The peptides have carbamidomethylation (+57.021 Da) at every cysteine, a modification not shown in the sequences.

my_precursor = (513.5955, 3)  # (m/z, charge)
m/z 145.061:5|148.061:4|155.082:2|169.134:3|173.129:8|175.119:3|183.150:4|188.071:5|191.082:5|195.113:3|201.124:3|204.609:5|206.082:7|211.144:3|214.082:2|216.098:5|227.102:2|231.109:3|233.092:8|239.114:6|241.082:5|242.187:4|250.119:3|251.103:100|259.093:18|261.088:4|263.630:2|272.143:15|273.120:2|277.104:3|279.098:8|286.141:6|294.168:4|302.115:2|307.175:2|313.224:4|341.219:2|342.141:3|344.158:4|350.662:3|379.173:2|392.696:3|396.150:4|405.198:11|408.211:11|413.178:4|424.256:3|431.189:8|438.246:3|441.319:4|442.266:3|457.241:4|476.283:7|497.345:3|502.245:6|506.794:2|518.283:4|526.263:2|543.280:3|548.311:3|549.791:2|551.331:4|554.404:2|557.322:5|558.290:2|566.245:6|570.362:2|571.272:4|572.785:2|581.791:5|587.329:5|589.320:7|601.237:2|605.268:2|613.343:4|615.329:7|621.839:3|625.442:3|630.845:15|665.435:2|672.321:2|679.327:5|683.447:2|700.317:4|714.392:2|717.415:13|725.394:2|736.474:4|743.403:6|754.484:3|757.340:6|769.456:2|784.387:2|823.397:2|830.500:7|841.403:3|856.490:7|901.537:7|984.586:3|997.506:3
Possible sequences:
1. DYSGSQAIKALKEE | 0.99
PTMs: none | Molecular formula: C66H107N17O25 | Calculated monoisotopic mass: 1537.7624 Da | Precursor mass error: +1.5 ppm | Bonds covered: 10 of 13 | Protein: Multifunctional protein CAD (Cad, B2RQC6) | Residues: 413-426 | Order not fixed by the main ion series: D1-Y2, G4-Q6
Labelled peaks: 148.061: y1 | 277.104: y2 | 405.198: y3 | 518.283: y4 | 589.320: y5 | 717.415: y6 | 830.500: y7 | 901.537: y8 | 587.329: y11^2 | 630.845: y12^2 | 279.098: b2 | 259.093: y2-H2O | 442.266: y8-H2O^2 | 621.839: y12-H2O^2 | 261.088: b2-H2O | 502.245: b10-H2O^2 | 251.103: a2 | 145.061: int(SG) | 216.098: int(SQ) | 242.187: int(IK) | 273.120: int(GSQ) | 313.224: int(AIK) | 344.158: int(GSQA) | 441.319: int(KALK)

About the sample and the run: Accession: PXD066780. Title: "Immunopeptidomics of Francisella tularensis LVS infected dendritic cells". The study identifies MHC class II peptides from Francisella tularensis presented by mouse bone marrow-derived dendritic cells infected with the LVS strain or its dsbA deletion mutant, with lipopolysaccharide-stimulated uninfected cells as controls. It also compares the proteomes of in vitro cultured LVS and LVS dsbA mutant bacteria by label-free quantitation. These are peptides measured without any protease digest. Mass spectrometer: Q Exactive.